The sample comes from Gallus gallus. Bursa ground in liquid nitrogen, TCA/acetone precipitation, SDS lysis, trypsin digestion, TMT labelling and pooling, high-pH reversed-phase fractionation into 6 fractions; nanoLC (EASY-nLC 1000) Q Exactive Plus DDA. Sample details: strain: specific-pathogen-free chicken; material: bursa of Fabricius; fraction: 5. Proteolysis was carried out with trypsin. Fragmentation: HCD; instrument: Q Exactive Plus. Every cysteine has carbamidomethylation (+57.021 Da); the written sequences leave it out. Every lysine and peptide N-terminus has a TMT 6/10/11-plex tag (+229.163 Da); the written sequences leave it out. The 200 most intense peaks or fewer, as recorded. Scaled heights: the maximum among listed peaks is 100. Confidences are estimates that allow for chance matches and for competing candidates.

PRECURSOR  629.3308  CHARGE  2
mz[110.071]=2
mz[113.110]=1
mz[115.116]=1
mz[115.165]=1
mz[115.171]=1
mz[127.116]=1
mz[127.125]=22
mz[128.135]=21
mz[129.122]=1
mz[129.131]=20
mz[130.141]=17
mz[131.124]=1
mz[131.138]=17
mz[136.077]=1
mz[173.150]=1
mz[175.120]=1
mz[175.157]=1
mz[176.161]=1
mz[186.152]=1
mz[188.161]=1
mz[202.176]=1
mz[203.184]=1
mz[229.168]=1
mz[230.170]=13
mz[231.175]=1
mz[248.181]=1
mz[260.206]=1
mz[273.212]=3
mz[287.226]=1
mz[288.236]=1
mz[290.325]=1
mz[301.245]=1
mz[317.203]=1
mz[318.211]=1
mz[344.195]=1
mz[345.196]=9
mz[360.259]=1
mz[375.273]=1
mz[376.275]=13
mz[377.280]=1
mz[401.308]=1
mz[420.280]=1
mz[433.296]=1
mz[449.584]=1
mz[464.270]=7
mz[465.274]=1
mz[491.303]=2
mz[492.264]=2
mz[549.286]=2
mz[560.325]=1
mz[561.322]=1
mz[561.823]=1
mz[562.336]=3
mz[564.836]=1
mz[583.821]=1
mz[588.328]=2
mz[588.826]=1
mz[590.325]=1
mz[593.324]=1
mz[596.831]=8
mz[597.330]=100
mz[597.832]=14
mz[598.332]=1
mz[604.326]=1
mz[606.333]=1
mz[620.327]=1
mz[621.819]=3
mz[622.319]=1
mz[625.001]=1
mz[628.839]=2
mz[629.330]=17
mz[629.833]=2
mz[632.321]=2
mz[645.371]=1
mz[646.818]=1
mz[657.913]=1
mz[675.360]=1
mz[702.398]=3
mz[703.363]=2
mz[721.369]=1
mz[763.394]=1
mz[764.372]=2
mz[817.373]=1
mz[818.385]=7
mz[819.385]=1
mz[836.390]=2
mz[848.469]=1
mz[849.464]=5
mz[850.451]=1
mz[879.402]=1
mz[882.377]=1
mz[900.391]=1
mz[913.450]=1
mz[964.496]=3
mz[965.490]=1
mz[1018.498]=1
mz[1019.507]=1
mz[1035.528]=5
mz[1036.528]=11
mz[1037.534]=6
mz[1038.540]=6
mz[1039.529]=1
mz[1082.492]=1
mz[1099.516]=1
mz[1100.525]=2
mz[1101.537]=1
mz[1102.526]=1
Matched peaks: 376.275 y1, 491.303 y2, 562.336 y3, 345.196 b1, 492.264 b2, 549.286 b3, 882.377 b6, 645.371 y4-CH4SO, 702.398 y5-CH4SO, 849.464 y6-CH4SO, 632.321 b4-CH4SO, 703.363 b5-CH4SO, 818.385 b6-CH4SO, 317.203 a1, 464.270 a2, 597.330 precursor-CH4SO²⁺, 620.327 precursor-H2O²⁺, 629.330 precursor²⁺, 230.170 whole tag, 127.125 tag reporter, 128.135 tag reporter, 129.131 tag reporter, 130.141 tag reporter, 131.138 tag reporter, 231.175 whole tag M+1, 377.280 y1 M+1, 465.274 a2 M+1, 597.832 precursor-CH4SO²⁺ M+1, 598.332 precursor-CH4SO²⁺ M+2, 629.833 precursor²⁺ M+1, 819.385 b6-CH4SO M+1
Ranked matches:
1. DFGM(ox)ADK 0.99
Formula: C49[13C]8H90N10[15N]2O17S; Bond coverage: 6 of 6; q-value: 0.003; Order not shown by the fragments: none